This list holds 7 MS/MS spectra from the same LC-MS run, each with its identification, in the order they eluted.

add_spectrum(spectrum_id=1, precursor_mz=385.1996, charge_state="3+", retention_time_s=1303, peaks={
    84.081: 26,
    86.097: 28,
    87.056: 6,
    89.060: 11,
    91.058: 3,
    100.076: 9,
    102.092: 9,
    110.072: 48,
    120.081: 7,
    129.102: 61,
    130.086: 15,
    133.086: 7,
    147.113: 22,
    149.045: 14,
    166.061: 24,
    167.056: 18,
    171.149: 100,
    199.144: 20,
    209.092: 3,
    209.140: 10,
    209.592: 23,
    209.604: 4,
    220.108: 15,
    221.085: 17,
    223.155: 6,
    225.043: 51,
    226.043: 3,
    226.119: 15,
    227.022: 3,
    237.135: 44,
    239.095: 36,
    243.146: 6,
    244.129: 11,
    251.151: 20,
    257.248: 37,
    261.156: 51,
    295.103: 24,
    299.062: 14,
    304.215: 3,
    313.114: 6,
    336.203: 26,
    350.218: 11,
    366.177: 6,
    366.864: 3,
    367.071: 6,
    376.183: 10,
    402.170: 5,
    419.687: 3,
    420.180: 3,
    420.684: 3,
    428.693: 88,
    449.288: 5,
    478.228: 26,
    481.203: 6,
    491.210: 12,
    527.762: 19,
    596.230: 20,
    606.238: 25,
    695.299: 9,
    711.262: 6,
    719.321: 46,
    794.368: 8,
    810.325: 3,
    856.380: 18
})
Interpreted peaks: 147.113 -> y1 +K; 261.156 -> y2 +N; 376.183 -> y3 +D; 491.210 -> y4 +D; 606.238 -> y5 +D; 719.321 -> y6 +L; 856.380 -> y7 +H; 428.693 -> y7 2+; 478.228 -> y8 2+ +V; 527.762 -> y9 2+ +V; 199.144 -> b2 +VV; 129.102 -> y1-H2O; 130.086 -> y1-NH3; 243.146 -> y2-H2O; 244.129 -> y2-NH3; 419.687 -> y7-H2O 2+; 420.180 -> y7-NH3 2+; 171.149 -> a2; 209.140 -> internal VH-CO; 223.155 -> internal HL-CO; 237.135 -> internal VH; 251.151 -> internal HL; 336.203 -> internal VVH; 350.218 -> internal VHL; 366.177 -> internal HLD; 449.288 -> internal VVHL; 481.203 -> internal HLDD; 84.081 -> immonium K-NH3; 86.097 -> immonium L/I; 87.056 -> immonium N; 110.072 -> immonium H; 420.684 -> y7-NH3 2+ isotope
Leading candidate: VVVHLDDDNK
Est. probability: 99%
Monoisotopic mass: 1152.5775 Da
Bonds covered: 9 of 9

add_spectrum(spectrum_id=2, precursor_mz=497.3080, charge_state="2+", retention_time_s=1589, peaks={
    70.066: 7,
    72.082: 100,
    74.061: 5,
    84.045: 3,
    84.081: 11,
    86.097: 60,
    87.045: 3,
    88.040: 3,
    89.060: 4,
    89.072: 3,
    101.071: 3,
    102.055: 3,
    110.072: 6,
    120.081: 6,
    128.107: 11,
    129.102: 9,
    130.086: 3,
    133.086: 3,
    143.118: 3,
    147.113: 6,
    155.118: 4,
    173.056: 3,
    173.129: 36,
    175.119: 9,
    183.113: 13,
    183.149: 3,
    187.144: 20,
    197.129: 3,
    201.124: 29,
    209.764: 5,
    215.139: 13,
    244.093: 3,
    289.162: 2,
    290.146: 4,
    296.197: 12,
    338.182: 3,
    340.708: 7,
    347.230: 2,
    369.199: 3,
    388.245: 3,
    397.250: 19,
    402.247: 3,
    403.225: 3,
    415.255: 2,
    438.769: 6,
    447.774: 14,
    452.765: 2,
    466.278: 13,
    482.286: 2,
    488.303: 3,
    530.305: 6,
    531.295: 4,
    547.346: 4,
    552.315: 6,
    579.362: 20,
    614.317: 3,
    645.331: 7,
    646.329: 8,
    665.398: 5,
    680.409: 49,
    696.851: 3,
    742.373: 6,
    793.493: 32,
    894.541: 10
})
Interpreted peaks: 147.113 -> y1 +K; 466.278 -> y3 +YR; 579.362 -> y4 +I; 680.409 -> y5 +T; 340.708 -> y5 2+; 793.493 -> y6 +L; 397.250 -> y6 2+; 894.541 -> y7 +T; 447.774 -> y7 2+; 201.124 -> b2 +VT; 415.255 -> b4 +LT; 129.102 -> y1-H2O; 130.086 -> y1-NH3; 388.245 -> y6-H2O 2+; 438.769 -> y7-H2O 2+; 183.113 -> b2-H2O; 296.197 -> b3-H2O; 173.129 -> a2; 488.303 -> prec-H2O 2+; 187.144 -> internal TL-CO; 197.129 -> internal TL-H2O; 215.139 -> internal TL; 72.082 -> immonium V; 74.061 -> immonium T; 84.081 -> immonium K-NH3; 86.097 -> immonium L/I
Leading candidate: VTLTIYRK
Est. probability: 99%
Monoisotopic mass: 992.6019 Da
Bonds covered: 6 of 7
Looks chimeric with: KQEIDAGVDGALNR (3+, m/z 495.93): 175.119 -> y1; 289.162 -> y2; 402.247 -> y3; 530.305 -> y5; 614.317 -> b5; 645.331 -> y6; 742.373 -> b7

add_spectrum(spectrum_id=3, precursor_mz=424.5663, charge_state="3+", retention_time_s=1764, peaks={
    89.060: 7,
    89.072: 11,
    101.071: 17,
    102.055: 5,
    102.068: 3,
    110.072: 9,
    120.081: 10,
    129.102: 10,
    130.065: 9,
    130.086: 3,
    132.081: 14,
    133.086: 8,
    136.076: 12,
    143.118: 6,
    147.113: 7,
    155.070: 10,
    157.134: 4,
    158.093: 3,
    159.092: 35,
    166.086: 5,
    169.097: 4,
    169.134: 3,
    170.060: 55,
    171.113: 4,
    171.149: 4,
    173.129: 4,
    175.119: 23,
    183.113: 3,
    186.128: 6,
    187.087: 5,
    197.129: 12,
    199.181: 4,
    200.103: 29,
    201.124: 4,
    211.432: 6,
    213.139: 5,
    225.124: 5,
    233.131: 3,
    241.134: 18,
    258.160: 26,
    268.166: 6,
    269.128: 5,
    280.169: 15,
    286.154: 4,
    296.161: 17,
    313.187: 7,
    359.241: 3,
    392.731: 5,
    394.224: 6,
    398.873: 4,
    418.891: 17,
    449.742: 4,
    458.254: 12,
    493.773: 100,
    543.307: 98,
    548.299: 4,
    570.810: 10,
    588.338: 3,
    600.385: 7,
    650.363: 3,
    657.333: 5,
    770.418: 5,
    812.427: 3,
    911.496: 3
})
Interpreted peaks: 175.119 -> y1 +R; 280.169 -> y4 2+ +RVE; 394.224 -> y6 2+ +ID; 458.254 -> y7 2+ +Q; 493.773 -> y8 2+ +A; 543.307 -> y9 2+ +V; 286.154 -> b2 +WV; 158.093 -> y1-NH3; 657.333 -> y5-NH3; 770.418 -> y6-NH3; 449.742 -> y7-NH3 2+; 258.160 -> a2; 418.891 -> prec-NH3 3+; 143.118 -> internal VA-CO; 171.113 -> internal VA; 200.103 -> internal AQ; 313.187 -> internal AQI; 101.071 -> immonium Q; 102.055 -> immonium E; 159.092 -> immonium W
Leading candidate: WVAQIDRVER
Est. probability: 99%
Monoisotopic mass: 1270.6782 Da
Bonds covered: 6 of 9

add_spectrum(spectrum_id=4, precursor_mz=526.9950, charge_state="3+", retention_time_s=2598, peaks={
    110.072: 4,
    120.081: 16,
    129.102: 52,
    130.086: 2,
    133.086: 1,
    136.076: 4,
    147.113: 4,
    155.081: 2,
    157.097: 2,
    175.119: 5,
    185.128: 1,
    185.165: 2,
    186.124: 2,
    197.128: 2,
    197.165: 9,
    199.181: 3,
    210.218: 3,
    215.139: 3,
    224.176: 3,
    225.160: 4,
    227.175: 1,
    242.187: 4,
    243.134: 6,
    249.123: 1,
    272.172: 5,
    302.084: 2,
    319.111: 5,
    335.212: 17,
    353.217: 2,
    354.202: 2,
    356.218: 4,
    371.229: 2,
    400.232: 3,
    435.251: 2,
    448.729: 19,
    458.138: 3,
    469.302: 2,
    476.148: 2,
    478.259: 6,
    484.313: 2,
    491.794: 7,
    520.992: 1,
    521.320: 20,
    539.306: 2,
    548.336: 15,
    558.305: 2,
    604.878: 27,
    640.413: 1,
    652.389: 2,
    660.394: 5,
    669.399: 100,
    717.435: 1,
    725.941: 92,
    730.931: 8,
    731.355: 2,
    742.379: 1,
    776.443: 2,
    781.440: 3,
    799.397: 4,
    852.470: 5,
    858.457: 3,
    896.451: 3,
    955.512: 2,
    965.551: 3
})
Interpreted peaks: 175.119 -> y1 +R; 272.172 -> y2 +P; 400.232 -> y3 +Q; 335.212 -> y5 2+ +LR; 435.251 -> y7 2+ +AE; 491.794 -> y8 2+ +L; 548.336 -> y9 2+ +L; 604.878 -> y10 2+ +L; 669.399 -> y11 2+ +E; 725.941 -> y12 2+ +L; 242.187 -> b2 +KL; 371.229 -> b3 +E; 484.313 -> b4 +L; 539.306 -> y4-NH3; 652.389 -> y5-NH3; 781.440 -> y6-NH3; 852.470 -> y7-NH3; 965.551 -> y8-NH3; 660.394 -> y11-H2O 2+; 224.176 -> b2-H2O; 225.160 -> b2-NH3; 353.217 -> b3-H2O; 354.202 -> b3-NH3; 520.992 -> prec-H2O 3+; 521.320 -> prec-NH3 3+; 185.128 -> internal LA; 199.181 -> internal LL-CO; 215.139 -> internal LE-CO; 227.175 -> internal LL; 243.134 -> internal LE; 356.218 -> internal LEL; 469.302 -> internal LELL
Leading candidate: KLELLLAELRQPR
Est. probability: 99%
Monoisotopic mass: 1577.9617 Da
Bonds covered: 10 of 12

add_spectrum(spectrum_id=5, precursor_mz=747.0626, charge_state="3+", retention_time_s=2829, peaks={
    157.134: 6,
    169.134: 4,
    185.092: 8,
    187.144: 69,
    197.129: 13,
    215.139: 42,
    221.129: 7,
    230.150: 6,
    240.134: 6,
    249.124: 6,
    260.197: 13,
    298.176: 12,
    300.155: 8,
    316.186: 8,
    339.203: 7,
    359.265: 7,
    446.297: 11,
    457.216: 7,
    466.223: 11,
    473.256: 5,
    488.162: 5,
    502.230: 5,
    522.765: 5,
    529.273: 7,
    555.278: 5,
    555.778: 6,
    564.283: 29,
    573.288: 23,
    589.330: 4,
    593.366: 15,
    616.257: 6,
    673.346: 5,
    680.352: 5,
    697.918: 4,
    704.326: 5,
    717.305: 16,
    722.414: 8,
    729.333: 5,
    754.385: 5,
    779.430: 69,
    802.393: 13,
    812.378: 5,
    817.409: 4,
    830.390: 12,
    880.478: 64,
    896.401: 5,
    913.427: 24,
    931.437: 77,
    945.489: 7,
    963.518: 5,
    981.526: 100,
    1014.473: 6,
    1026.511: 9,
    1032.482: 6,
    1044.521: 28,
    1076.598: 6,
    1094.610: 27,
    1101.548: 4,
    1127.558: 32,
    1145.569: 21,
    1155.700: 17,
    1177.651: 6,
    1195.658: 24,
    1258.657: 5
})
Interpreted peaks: 260.197 -> y2 +LK; 359.265 -> y3 +V; 446.297 -> y4 +S; 593.366 -> y5 +F; 722.414 -> y6 +E; 779.430 -> y7 +G; 880.478 -> y8 +T; 981.526 -> y9 +T; 1094.610 -> y10 +L; 1195.658 -> y11 +T; 215.139 -> b2 +TL; 316.186 -> b3 +T; 673.346 -> b6 +KND; 802.393 -> b7 +E; 931.437 -> b8 +E; 466.223 -> b8 2+; 1044.521 -> b9 +I; 522.765 -> b9 2+; 1145.569 -> b10 +T; 573.288 -> b10 2+; 1258.657 -> b11 +L; 680.352 -> b12 2+ +T; 963.518 -> y9-H2O; 1076.598 -> y10-H2O; 1177.651 -> y11-H2O; 589.330 -> y11-H2O 2+; 197.129 -> b2-H2O; 298.176 -> b3-H2O; 913.427 -> b8-H2O; 457.216 -> b8-H2O 2+; 1026.511 -> b9-H2O; 1127.558 -> b10-H2O; 564.283 -> b10-H2O 2+; 187.144 -> a2; 230.150 -> internal TK; 488.162 -> internal NDEE
Leading candidate: TLTKNDEEITLTTGEFSVLK
Est. probability: 99%
Monoisotopic mass: 2238.1631 Da
Bonds covered: 15 of 19

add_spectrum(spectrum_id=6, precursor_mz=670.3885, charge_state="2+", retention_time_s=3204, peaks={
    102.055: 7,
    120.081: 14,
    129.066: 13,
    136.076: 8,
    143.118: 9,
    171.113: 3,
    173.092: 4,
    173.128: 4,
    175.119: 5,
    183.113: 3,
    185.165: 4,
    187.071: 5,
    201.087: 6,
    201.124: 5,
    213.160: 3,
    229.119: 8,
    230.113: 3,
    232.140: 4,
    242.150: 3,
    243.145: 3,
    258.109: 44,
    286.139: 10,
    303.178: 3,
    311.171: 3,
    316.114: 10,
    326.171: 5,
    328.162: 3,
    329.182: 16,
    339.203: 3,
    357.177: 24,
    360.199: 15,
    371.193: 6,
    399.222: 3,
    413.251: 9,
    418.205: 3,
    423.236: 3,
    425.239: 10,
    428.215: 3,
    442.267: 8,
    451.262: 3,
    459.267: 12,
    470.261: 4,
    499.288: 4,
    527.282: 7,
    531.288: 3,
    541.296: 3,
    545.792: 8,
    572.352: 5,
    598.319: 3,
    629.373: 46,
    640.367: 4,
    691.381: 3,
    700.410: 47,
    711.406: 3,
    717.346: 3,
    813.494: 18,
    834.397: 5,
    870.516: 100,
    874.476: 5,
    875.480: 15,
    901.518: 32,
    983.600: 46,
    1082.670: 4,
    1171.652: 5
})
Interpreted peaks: 175.119 -> y1 +R; 232.140 -> y2 +G; 303.178 -> y3 +A; 360.199 -> y4 +G; 459.267 -> y5 +V; 572.352 -> y6 +L; 629.373 -> y7 +G; 700.410 -> y8 +A; 813.494 -> y9 +L; 870.516 -> y10 +G; 983.600 -> y11 +L; 1082.670 -> y12 +V; 129.066 -> b2 +AG; 258.109 -> b3 +E; 357.177 -> b4 +V; 470.261 -> b5 +L; 527.282 -> b6 +G; 640.367 -> b7 +L; 711.406 -> b8 +A; 230.113 -> a3; 329.182 -> a4; 442.267 -> a5; 499.288 -> a6; 143.118 -> internal LG-CO; 171.113 -> internal LG; 185.165 -> internal VL-CO; 187.071 -> internal GE; 201.124 -> internal EV-CO; 213.160 -> internal VL; 229.119 -> internal EV; 242.150 -> internal GLA; 286.139 -> internal GEV; 399.222 -> internal GEVL; 102.055 -> immonium E
Leading candidate: AGEVLGLAGLVGAGR
Est. probability: 99%
Monoisotopic mass: 1338.7619 Da
Bonds covered: 13 of 14
Looks chimeric with: AEDFPFVLGEGR (2+, m/z 668.83): 201.087 -> b2; 316.114 -> b3; 418.205 -> y4; 531.288 -> y5; 874.476 -> y8

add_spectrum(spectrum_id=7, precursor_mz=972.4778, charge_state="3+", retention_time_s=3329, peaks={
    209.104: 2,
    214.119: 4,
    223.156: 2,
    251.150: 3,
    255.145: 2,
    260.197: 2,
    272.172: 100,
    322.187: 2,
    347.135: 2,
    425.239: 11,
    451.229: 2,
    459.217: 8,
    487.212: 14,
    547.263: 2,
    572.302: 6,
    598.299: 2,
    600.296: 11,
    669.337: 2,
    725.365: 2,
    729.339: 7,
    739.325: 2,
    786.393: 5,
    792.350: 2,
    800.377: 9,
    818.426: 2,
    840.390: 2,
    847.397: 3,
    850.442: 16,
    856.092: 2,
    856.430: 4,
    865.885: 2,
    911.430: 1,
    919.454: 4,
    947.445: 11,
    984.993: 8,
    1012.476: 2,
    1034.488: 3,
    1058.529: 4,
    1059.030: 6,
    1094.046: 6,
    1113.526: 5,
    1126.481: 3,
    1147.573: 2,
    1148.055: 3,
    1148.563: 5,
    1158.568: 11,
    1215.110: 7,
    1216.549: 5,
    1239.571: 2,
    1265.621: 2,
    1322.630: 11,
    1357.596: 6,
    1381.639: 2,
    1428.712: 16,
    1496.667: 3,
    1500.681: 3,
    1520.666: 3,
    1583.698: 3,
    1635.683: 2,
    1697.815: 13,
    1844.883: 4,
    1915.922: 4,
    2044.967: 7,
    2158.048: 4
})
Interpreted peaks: 272.172 -> y2 +PR; 818.426 -> y6; 850.442 -> y14 2+; 984.993 -> y17 2+ +PGD; 1058.529 -> y18 2+ +F; 1094.046 -> y19 2+ +A; 1158.568 -> y20 2+ +E; 1215.110 -> y21 2+ +I; 856.092 -> y22 3+ +H; 487.212 -> b4; 600.296 -> b5 +I; 729.339 -> b6 +E; 800.377 -> b7 +A; 947.445 -> b8 +F; 1216.549 -> b11 +PGD; 1322.630 -> b23 2+; 255.145 -> y2-NH3; 459.217 -> a4; 572.302 -> a5; 919.454 -> a8; 209.104 -> internal AH; 223.156 -> internal HI-CO; 251.150 -> internal HI; 322.187 -> internal AHI; 451.229 -> internal AHIE; 547.263 -> internal DFQR; 856.430 -> y22 3+ isotope; 1059.030 -> y18 2+ isotope
Leading candidate: MFAHIEAFPGDPILSLNEDFQRDPR
Est. probability: 90%
Monoisotopic mass: 2914.4072 Da
Bonds covered: 9 of 24

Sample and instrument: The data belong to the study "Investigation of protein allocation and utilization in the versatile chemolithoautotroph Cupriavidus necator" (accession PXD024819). Species sampled: Cupriavidus necator H16. Digest: trypsin. Spectra were acquired by HCD fragmentation; the instrument was Q Exactive HF.